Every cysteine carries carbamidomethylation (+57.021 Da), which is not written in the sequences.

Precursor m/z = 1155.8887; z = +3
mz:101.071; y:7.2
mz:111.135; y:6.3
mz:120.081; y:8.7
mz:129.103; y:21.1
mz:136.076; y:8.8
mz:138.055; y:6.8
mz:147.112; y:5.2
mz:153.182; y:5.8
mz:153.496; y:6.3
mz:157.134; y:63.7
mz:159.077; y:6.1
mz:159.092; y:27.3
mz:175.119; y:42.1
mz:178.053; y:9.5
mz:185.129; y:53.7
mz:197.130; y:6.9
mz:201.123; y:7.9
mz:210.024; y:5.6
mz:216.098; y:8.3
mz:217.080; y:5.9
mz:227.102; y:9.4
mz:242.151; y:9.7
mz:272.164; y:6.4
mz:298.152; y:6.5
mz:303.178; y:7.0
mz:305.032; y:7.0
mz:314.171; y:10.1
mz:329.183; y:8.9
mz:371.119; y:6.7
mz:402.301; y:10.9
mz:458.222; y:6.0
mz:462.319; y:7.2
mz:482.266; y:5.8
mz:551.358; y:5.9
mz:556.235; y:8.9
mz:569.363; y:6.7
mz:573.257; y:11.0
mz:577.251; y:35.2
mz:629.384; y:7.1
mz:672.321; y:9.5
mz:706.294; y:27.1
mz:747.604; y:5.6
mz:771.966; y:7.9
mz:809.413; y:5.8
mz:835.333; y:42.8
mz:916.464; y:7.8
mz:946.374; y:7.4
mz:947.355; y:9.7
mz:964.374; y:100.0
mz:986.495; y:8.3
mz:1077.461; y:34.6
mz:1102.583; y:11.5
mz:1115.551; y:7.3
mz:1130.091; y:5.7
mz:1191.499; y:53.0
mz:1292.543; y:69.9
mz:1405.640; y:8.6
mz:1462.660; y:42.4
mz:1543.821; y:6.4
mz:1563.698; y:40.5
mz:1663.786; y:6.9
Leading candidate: ALESGDVNTVWKQLSSSVTGLTNIEEENCQR picked at isotope +1
Estimated confidence: 40%
Also possible: ALESGDVNTVWKQ[+0.9840]LSSSVTGLTNIEEENCQR - 30%; ALESGDVN[+0.9840]TVWKQLSSSVTGLTNIEEENCQR - 20%
Organism: Homo sapiens
What each peak is, taking the likeliest candidate:
y1+: 175.119
y2+: 303.178
y4+: 577.251
y5+: 706.294
y6+: 835.333
y7+: 964.374
y8+: 1077.461
y9+: 1191.499
y10+: 1292.543
y11+: 1405.640
y12+: 1462.660
y13+: 1563.698
b2+: 185.129
b3+: 314.171
b5+: 458.222
b6+: 573.257
b7+: 672.321
y7-H2O+: 946.374
y7-NH3+: 947.355
a2+: 157.134
TG internal: 159.077
TV internal: 201.123
NT internal: 216.098
ES internal: 217.080
QL internal: 242.151
QLS internal: 329.183
imm(Q): 101.071
imm(W): 159.092

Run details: The sample is from Homo sapiens. Sample conditions: material: colon tissue; method: LC-MS/MS, Q Exactive HF. Protease used: trypsin. Fragmentation = HCD.